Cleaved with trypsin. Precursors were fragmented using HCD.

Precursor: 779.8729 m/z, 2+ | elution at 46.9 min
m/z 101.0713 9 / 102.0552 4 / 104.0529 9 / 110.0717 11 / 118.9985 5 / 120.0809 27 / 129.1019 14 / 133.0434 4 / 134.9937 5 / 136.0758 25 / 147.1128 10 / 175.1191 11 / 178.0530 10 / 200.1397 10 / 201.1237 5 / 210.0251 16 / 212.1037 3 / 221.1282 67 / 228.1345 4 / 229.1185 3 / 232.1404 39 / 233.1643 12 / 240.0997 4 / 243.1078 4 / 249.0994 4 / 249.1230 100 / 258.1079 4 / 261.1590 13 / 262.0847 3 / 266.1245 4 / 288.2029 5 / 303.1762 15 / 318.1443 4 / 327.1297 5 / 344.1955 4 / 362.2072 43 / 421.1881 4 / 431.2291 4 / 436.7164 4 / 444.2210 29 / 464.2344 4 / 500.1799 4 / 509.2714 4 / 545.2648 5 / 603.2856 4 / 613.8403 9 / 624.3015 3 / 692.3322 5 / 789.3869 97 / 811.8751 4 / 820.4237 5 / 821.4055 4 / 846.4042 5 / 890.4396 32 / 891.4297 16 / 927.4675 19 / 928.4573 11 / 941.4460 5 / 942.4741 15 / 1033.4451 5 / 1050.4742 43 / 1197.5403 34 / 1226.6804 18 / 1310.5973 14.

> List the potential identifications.
TFLFC(+57.02)TPFTPDGR (very high)

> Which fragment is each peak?
120.0809 (immonium F); 133.0434 (immonium C(cam)); 175.1191 (y1); 221.1282 (a2); 232.1404 (y2); 233.1643 (int FL-CO); 249.1230 (b2); 261.1590 (int FL); 262.0847 (int C(+57.02)T); 344.1955 (b3-H2O); 362.2072 (b3); 421.1881 (int LFC(+57.02)); 436.7164 (y8-H2O++); 444.2210 (y4); 509.2714 (b4); 545.2648 (y5); 692.3322 (y6); 789.3869 (y7); 890.4396 (y8); 1033.4451 (y9-NH3); 1050.4742 (y9); 1197.5403 (y10); 1310.5973 (y11)

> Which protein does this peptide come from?
Dedicator of cytokinesis protein 6 (DOCK6, Q96HP0), residues 1849 to 1861.

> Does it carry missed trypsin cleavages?
No missed cleavages.